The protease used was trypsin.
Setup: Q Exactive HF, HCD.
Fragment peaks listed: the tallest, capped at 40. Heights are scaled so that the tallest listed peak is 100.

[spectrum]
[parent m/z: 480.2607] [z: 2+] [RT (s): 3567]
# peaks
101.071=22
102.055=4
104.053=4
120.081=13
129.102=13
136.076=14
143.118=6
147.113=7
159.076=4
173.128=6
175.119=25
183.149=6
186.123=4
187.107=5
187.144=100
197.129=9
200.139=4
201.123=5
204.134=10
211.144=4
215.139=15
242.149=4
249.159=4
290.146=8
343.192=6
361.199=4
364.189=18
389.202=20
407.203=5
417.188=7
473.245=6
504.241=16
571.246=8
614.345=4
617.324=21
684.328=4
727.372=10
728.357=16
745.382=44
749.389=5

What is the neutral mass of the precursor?
Applying (m/z − 1.00728) × 2 yields 958.507 Da.

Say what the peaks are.
immonium Q 101.07
y1 175.12
a2 187.14
b2-H2O 197.13
b2 215.14
int(IQ) 242.15
y2 290.15
y6-H2O 2+ 364.19
y4 504.24
y5 617.32
y6-H2O 727.37
y6-NH3 728.36
y6 745.38

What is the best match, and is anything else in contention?
TIQLDVDR
Conf.: very high
Alternative assignments: -

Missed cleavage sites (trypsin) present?
None.

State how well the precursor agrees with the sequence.
Calculation gives m/z 480.2615, hence an error of -1.6 ppm.

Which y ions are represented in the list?
y1, y2, y4, y5 and y6.

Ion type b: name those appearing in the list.
b2.